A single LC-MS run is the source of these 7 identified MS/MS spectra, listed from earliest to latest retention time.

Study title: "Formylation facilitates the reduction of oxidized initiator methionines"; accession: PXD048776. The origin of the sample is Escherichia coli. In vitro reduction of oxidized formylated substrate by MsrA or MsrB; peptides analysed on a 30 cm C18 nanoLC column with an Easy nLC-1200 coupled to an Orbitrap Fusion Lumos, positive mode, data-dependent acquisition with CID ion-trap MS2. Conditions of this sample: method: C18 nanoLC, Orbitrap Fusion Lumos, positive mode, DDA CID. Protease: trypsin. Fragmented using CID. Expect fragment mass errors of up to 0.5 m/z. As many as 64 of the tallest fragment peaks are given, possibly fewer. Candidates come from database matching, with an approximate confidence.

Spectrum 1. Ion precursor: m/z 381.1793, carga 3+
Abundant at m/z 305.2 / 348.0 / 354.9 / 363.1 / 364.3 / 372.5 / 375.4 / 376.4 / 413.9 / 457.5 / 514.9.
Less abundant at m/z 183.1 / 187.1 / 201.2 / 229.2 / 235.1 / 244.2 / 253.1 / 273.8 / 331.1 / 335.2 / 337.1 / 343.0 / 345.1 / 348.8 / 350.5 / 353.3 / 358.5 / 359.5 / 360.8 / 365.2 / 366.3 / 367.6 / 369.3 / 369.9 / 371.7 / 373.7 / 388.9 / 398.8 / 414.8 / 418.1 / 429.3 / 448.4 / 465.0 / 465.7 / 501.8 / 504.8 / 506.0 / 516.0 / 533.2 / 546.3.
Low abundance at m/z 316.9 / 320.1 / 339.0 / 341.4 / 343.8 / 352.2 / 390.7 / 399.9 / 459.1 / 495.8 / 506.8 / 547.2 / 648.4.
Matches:
#1 LDHKDDRQD: 0.99
Ions assigned:
| m/z | ion |
|---|---|
| 418.1 | y3 |
| 533.2 | y4 |
| 648.4 | y5 |
| 388.9 | y6(2+) |
| 457.5 | y7(2+) |
| 514.9 | y8(2+) |
| 229.2 | b2 |
| 363.1 | b6(2+) |
| 337.1 | b8(3+) |
| 244.2 | y2-H2O |
| 305.2 | b5(2+) or y7(3+) |
| 375.4 | parent-H2O(3+) |

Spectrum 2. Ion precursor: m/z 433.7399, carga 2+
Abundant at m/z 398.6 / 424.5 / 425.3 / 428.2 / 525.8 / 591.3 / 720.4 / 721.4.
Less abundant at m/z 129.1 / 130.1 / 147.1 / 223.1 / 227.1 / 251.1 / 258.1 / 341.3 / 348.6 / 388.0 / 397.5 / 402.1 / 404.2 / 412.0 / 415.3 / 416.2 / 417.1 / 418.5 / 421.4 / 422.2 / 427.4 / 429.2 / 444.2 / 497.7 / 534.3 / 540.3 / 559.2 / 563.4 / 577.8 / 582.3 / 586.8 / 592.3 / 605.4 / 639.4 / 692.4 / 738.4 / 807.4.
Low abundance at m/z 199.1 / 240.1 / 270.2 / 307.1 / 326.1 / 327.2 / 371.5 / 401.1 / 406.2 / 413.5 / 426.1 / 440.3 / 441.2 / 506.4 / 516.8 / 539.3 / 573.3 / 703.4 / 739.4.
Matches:
#1 RLASYEK: 0.99
Ions assigned:
| m/z | ion |
|---|---|
| 147.1 | y1 |
| 270.2 | b2 |
| 341.3 | b3 |
| 428.2 | b4 |
| 591.3 | b5 |
| 720.4 | b6 |
| 258.1 | y2-H2O |
| 573.3 | b5-H2O |
| 703.4 | b6-NH3 |
| 563.4 | a5 |
| 129.1 | a1 or y1-H2O |
| 424.5 | parent-H2O(2+) |
| 429.2 | b4 13C |
| 592.3 | b5 13C |
| 721.4 | b6 13C |

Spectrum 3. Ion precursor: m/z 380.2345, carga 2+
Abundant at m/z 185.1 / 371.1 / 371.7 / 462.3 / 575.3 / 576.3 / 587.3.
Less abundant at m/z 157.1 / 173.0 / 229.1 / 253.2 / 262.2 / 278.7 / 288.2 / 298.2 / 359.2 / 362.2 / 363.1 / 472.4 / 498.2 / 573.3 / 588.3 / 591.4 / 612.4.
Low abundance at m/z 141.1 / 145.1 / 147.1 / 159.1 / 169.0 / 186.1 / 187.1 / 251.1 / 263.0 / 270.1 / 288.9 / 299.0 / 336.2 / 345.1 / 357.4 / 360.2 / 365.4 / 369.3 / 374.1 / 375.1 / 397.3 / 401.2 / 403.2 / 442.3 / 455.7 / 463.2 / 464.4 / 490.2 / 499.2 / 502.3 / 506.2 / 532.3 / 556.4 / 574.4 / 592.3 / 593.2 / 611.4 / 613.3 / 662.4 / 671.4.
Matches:
#1 ALIVTDK: 0.99
Ions assigned:
| m/z | ion |
|---|---|
| 147.1 | y1 |
| 262.2 | y2 |
| 363.1 | y3 |
| 462.3 | y4 |
| 575.3 | y5 |
| 288.2 | y5(2+) |
| 185.1 | b2 |
| 298.2 | b3 |
| 397.3 | b4 |
| 498.2 | b5 |
| 157.1 | a2 |
| 270.1 | a3 |
| 369.3 | a4 |
| 371.1 | parent-H2O(2+) |
| 463.2 | y4 13C |
| 499.2 | b5 13C |
| 576.3 | y5 13C |

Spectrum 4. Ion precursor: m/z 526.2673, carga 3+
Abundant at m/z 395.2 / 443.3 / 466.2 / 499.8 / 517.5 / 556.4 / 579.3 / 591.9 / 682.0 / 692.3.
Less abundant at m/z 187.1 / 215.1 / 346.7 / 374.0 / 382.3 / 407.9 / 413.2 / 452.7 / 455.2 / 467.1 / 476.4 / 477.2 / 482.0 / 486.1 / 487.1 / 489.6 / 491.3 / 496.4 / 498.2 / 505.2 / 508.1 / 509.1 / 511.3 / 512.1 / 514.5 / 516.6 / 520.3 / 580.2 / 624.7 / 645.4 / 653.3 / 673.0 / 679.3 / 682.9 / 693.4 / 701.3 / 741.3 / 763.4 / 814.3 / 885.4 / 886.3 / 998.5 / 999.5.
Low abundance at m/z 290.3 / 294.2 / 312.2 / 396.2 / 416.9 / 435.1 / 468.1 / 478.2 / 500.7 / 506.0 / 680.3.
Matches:
#1 DVNDEQLALIATM[Oxidation]K: 0.99
Ions assigned:
| m/z | ion |
|---|---|
| 294.2 | y2 |
| 395.2 | y3 |
| 466.2 | y4 |
| 579.3 | y5 |
| 290.3 | y5(2+) |
| 692.3 | y6 |
| 346.7 | y6(2+) |
| 763.4 | y7 |
| 382.3 | y7(2+) |
| 624.7 | y11(2+) |
| 682.0 | y12(2+) |
| 215.1 | b2 |
| 701.3 | b6 |
| 814.3 | b7 |
| 407.9 | b7(2+) |
| 885.4 | b8 |
| 443.3 | b8(2+) |
| 998.5 | b9 |
| 499.8 | b9(2+) |
| 556.4 | b10(2+) |
| 591.9 | b11(2+) |
| 673.0 | y12-H2O(2+) |
| 312.2 | b3-NH3 |
| 187.1 | a2 |
| 520.3 | parent-H2O(3+) |
| 396.2 | y3 13C |
| 467.1 | y4 13C |
| 580.2 | y5 13C |
| 693.4 | y6 13C |
| 886.3 | b8 13C |
| 999.5 | b9 13C |

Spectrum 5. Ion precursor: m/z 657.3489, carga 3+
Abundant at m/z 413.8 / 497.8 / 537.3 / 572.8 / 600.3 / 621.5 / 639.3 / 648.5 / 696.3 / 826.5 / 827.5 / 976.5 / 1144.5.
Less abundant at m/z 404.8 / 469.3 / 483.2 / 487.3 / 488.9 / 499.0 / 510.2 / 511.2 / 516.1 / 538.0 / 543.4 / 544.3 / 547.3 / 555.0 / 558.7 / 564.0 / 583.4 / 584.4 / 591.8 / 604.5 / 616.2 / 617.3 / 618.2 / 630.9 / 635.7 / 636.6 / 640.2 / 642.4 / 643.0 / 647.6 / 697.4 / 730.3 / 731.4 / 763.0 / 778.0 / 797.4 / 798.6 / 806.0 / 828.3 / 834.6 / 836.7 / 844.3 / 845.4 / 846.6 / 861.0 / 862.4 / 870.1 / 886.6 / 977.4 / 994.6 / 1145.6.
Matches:
#1 AQVFTDSLNPAPLEALAGR: 0.90
Ions assigned:
| m/z | ion |
|---|---|
| 487.3 | y5 |
| 616.2 | y6 |
| 826.5 | y8 |
| 413.8 | y8(2+) |
| 994.6 | y10 |
| 497.8 | y10(2+) |
| 555.0 | y11(2+) |
| 763.0 | y15(2+) |
| 836.7 | y16(2+) |
| 547.3 | b5 |
| 862.4 | b8 |
| 537.3 | b10(2+) |
| 1144.5 | b11 |
| 572.8 | b11(2+) |
| 621.5 | b12(2+) |
| 778.0 | b15(2+) |
| 834.6 | b16(2+) |
| 870.1 | b17(2+) |
| 469.3 | y5-H2O |
| 861.0 | b17-H2O(2+) |
| 976.5 | b9 or y10-H2O |
| 827.5 | y8 13C |
| 1145.6 | b11 13C |

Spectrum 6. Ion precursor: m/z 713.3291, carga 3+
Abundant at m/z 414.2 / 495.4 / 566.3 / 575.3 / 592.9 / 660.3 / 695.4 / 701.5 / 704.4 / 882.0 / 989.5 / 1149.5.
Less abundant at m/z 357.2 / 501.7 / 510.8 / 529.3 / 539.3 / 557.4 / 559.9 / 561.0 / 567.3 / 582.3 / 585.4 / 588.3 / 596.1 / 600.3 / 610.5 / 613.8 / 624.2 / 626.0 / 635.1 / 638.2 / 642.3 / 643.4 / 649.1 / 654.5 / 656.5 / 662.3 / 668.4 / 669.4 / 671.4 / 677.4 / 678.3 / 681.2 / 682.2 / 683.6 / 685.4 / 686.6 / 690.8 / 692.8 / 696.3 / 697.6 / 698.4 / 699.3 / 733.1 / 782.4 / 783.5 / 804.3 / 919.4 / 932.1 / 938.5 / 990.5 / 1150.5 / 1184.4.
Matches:
#1 QQEM[Oxidation]EAADTEPFAVWLEK: 0.90
Ions assigned:
| m/z | ion |
|---|---|
| 575.3 | y4 |
| 989.5 | y8 |
| 495.4 | y8(2+) |
| 559.9 | y9(2+) |
| 610.5 | y10(2+) |
| 662.3 | b5 |
| 804.3 | b7 |
| 919.4 | b8 |
| 510.8 | b9(2+) |
| 1149.5 | b10 |
| 624.2 | b11(2+) |
| 733.1 | b13(2+) |
| 782.4 | b14(2+) |
| 932.1 | b16(2+) |
| 501.7 | b9-H2O(2+) |
| 566.3 | b10-H2O(2+) |
| 990.5 | y8 13C |
| 1150.5 | b10 13C |

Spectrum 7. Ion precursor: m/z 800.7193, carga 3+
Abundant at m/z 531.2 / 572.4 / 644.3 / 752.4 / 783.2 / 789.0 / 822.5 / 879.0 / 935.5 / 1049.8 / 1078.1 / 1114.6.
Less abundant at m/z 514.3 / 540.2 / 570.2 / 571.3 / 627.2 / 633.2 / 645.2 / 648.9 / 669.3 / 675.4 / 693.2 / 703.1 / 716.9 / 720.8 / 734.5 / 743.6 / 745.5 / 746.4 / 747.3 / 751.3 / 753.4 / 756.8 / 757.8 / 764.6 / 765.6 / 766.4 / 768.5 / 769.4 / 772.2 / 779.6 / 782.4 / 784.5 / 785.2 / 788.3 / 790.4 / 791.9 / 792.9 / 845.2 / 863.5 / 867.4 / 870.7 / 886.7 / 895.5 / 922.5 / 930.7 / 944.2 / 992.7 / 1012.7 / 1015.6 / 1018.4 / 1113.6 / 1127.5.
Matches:
#1 GAPQDAEQM[Oxidation]GISLAEELLNNGAR: 0.90
Ions assigned:
| m/z | ion |
|---|---|
| 531.2 | y5 |
| 644.3 | y6 |
| 886.7 | y8 |
| 1015.6 | y9 |
| 540.2 | b6 |
| 669.3 | b7 |
| 1114.6 | b11 |
| 822.5 | b16(2+) |
| 879.0 | b17(2+) |
| 935.5 | b18(2+) |
| 992.7 | b19(2+) |
| 1049.8 | b20(2+) |
| 1078.1 | b21(2+) |
| 1113.6 | b22(2+) |
| 645.2 | y6 13C |